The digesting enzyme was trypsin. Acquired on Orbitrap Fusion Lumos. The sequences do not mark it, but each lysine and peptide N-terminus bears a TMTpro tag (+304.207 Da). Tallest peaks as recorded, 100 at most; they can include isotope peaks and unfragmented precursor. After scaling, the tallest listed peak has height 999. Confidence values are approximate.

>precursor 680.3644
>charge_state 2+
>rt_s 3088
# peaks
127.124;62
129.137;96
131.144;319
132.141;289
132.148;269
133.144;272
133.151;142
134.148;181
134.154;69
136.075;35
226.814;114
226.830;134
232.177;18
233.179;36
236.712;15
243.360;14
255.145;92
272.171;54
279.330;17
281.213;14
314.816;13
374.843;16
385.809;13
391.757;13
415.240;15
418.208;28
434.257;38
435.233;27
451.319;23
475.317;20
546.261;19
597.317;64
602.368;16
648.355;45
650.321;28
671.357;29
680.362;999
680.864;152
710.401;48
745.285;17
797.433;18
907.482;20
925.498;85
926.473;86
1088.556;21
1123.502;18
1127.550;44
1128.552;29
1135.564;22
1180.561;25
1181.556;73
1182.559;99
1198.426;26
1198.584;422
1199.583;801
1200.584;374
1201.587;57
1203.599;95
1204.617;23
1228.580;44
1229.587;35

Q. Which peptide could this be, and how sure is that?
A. EYLSQYPR, 0.99

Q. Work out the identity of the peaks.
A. reporter ion = 127.12, reporter ion = 129.14, reporter ion = 131.14, reporter ion = 132.14, reporter ion = 132.15, reporter ion = 133.14, reporter ion = 133.15, reporter ion = 134.15, reporter ion = 134.15, immonium Y = 136.08, y(2)-NH3 = 255.15, y(2) = 272.17, y(3)-NH3 = 418.21, b(1) = 434.26, y(3) = 435.23, y(4)-NH3 = 546.26, b(2) = 597.32, y(5) = 650.32, precursor-H2O++ = 671.36, precursor++ = 680.36, precursor++ M+1 = 680.86, b(3) = 710.40, b(4) = 797.43, b(5)-H2O = 907.48, b(5) = 925.50, y(7) = 926.47, b(6) = 1088.56

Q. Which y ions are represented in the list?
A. y2, y3, y5 and y7.

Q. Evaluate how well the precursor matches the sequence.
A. Calculated m/z 680.3650 implies an error of -0.9 ppm.

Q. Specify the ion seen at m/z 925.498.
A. m/z 925.498 is identified as b(5), representing the first 5 residues (EYLSQ), charge 1+.

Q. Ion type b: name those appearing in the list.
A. b1, b2, b3, b4, b5 and b6.